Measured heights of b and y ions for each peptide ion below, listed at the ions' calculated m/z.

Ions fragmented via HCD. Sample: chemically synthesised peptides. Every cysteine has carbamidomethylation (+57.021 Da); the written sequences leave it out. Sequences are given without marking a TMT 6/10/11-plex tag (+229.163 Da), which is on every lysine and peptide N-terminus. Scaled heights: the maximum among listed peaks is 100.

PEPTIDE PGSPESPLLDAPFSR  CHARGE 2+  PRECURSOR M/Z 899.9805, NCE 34
175.119, int 14 [y1]
262.151, int 2 [y2]
384.244, int 10 [b2]
409.219, int 1 [y3]
471.276, int 21 [b3]
506.272, int 10 [y4]
577.309, int 100 [y5]
692.336, int 4 [y6]
697.372, int 13 [b5]
784.404, int 15 [b6]
805.420, int 3 [y7]
994.541, int 7 [b8]
1015.557, int 6 [y9]
1102.589, int 9 [y10]
1107.625, int 3 [b9]
1222.652, int 24 [b10]
1231.632, int 1 [y11]
1293.689, int 5 [b11]
1328.684, int 14 [y12]
1415.717, int 3 [y13]
1472.738, int 4 [y14]
1624.842, int 5 [b14]

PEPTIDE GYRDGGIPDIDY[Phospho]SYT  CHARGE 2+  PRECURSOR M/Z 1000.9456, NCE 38
120.066, int 1 [y1]
283.129, int 6 [y2]
287.192, int 3 [b1]
450.255, int 3 [b2]
474.759, int 8 [b7^2]
523.285, int 5 [b8^2]
580.799, int 100 [b9^2]
606.356, int 7 [b3]
637.341, int 8 [b10^2]
694.854, int 83 [b11^2]
721.383, int 21 [b4]
816.369, int 12 [b12^2]
835.426, int 10 [b6]
859.885, int 8 [b13^2]
948.510, int 25 [b7]
1160.590, int 13 [b9]
1388.701, int 4 [b11]

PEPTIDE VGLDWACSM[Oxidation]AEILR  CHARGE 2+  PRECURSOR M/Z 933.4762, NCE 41
175.119, int 60 [y1]
288.203, int 9 [y2]
329.239, int 35 [b1]
386.260, int 35 [b2]
401.287, int 24 [y3]
499.344, int 18 [b3]
530.330, int 7 [y4]
601.367, int 15 [y5]
614.371, int 100 [b4]
800.450, int 26 [b5]
871.488, int 35 [b6]
1031.518, int 9 [b7]
1118.550, int 5 [b8]

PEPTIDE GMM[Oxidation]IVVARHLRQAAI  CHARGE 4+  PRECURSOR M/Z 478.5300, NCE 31
132.102, int 5 [y1]
287.192, int 2 [b1]
411.923, int 1 [y11^3]
418.232, int 27 [b2]
518.312, int 13 [y9^2]
558.336, int 1 [y5]
565.268, int 40 [b3]
567.846, int 100 [y10^2]
570.327, int 4 [b13^3]
594.006, int 11 [b14^3]
617.381, int 67 [y11^2]
673.923, int 21 [y12^2]
678.352, int 18 [b4]
777.420, int 1 [b5]
808.479, int 1 [y7]

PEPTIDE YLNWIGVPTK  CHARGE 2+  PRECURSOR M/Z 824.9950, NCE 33
376.276, int 14 [y1]
393.234, int 22 [b1]
477.323, int 3 [y2]
506.318, int 20 [b2]
574.376, int 100 [y3]
620.361, int 25 [b3]
673.445, int 8 [y4]
730.466, int 36 [y5]
806.440, int 28 [b4]
843.550, int 18 [y6]
919.524, int 24 [b5]
976.545, int 25 [b6]
1029.629, int 7 [y7]
1075.614, int 34 [b7]
1143.672, int 9 [y8]
1256.756, int 5 [y9]
1273.714, int 2 [b9]

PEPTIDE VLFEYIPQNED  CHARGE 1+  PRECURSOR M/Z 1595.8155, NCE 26
329.239, int 2 [b1]
442.323, int 2 [b2]
589.391, int 3 [b3]
602.242, int 9 [y5]
715.326, int 2 [y6]
718.434, int 11 [b4]
881.497, int 37 [b5]
994.581, int 100 [b6]
1219.692, int 3 [b8]
1333.735, int 2 [b9]
1462.778, int 3 [b10]

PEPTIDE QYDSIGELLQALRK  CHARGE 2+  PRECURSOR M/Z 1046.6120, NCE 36
358.229, int 46 [b1]
376.276, int 89 [y1]
521.292, int 20 [b2]
636.319, int 100 [b3]
685.440, int 8 [y10^2]
716.498, int 12 [y4]
723.351, int 27 [b4]
728.956, int 38 [y11^2]
836.435, int 18 [b5]
844.557, int 11 [y5]
858.978, int 8 [b13^2]
957.641, int 12 [y6]
1022.499, int 22 [b7]
1070.725, int 22 [y7]
1135.583, int 17 [b8]
1248.667, int 10 [b9]
1256.789, int 47 [y9]
1369.873, int 10 [y10]
1456.905, int 56 [y11]
1571.932, int 13 [y12]

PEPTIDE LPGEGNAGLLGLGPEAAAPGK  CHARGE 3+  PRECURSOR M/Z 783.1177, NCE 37
265.679, int 4 [y3^2]
343.254, int 15 [b1]
376.276, int 18 [y1]
433.297, int 7 [y2]
485.282, int 2 [y8^2]
497.328, int 1 [b3]
530.350, int 100 [y3]
601.387, int 28 [y4]
626.371, int 5 [b4]
672.424, int 16 [y5]
683.393, int 2 [b5]
743.461, int 9 [y6]
797.435, int 7 [b6]
868.473, int 6 [b7]
872.504, int 2 [y7]
925.494, int 34 [b8]
969.557, int 12 [y8]
1026.578, int 9 [y9]
1038.578, int 22 [b9]
1139.662, int 1 [y10]
1151.662, int 10 [b10]
1196.684, int 2 [y11]
1208.684, int 14 [b11]
1321.768, int 9 [b12]
1378.789, int 8 [b13]

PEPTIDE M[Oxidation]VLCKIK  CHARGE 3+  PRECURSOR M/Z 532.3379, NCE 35
376.276, int 100 [y1]
377.206, int 28 [b1]
423.812, int 24 [y3^2]
476.274, int 11 [b2]
489.360, int 38 [y2]
503.828, int 42 [y4^2]
553.827, int 8 [b5^2]
560.370, int 69 [y5^2]
589.358, int 6 [b3]
609.904, int 99 [y6^2]
749.389, int 2 [b4]
846.618, int 5 [y3]
1006.648, int 8 [y4]

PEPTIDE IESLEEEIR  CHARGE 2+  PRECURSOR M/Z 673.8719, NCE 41
175.119, int 59 [y1]
288.203, int 49 [y2]
343.254, int 100 [b1]
417.246, int 10 [y3]
472.297, int 27 [b2]
546.288, int 12 [y4]
559.329, int 25 [b3]
672.413, int 26 [b4]
675.331, int 3 [y5]
788.415, int 7 [y6]
801.456, int 26 [b5]
875.447, int 13 [y7]
930.498, int 20 [b6]
1059.541, int 10 [b7]
1172.625, int 8 [b8]

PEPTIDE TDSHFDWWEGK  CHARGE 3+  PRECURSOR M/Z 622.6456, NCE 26
335.672, int 20 [b4^2]
374.713, int 3 [y4^2]
376.276, int 5 [y1]
409.206, int 12 [b5^2]
433.297, int 58 [y2]
446.245, int 12 [b2]
466.719, int 100 [b6^2]
533.277, int 5 [b3]
559.759, int 54 [b7^2]
562.340, int 75 [y3]
652.799, int 35 [b8^2]
667.330, int 1 [y8^2]
670.336, int 15 [b4]
710.846, int 7 [y9^2]
717.320, int 29 [b9^2]
745.831, int 2 [b10^2]
748.419, int 50 [y4]
817.404, int 4 [b5]
932.431, int 15 [b6]
934.498, int 17 [y5]
1049.525, int 13 [y6]
1118.510, int 6 [b7]
1196.594, int 3 [y7]
1304.590, int 2 [b8]

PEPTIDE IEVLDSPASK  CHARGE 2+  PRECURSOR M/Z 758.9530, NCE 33
343.254, int 36 [b1]
376.276, int 18 [y1]
463.308, int 17 [y2]
472.297, int 53 [b2]
534.345, int 4 [y3]
571.365, int 41 [b3]
631.398, int 47 [y4]
684.449, int 25 [b4]
718.430, int 100 [y5]
799.476, int 95 [b5]
833.457, int 31 [y6]
886.508, int 24 [b6]
946.541, int 26 [y7]
983.561, int 1 [b7]
1045.609, int 16 [y8]
1054.598, int 3 [b8]
1141.630, int 4 [b9]
1174.652, int 22 [y9]

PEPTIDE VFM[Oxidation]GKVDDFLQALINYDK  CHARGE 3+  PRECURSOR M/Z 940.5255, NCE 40
329.239, int 46 [b1]
376.276, int 100 [y1]
476.307, int 18 [b2]
491.303, int 27 [y2]
568.849, int 2 [b6^2]
626.362, int 5 [b7^2]
654.366, int 30 [y3]
683.876, int 27 [b8^2]
757.410, int 12 [b9^2]
768.409, int 60 [y4]
813.952, int 10 [b10^2]
877.981, int 18 [b11^2]
881.493, int 62 [y5]
913.500, int 9 [b12^2]
994.577, int 21 [y6]
1065.614, int 18 [y7]
1193.673, int 10 [y8]
1306.757, int 4 [y9]
1453.825, int 4 [y10]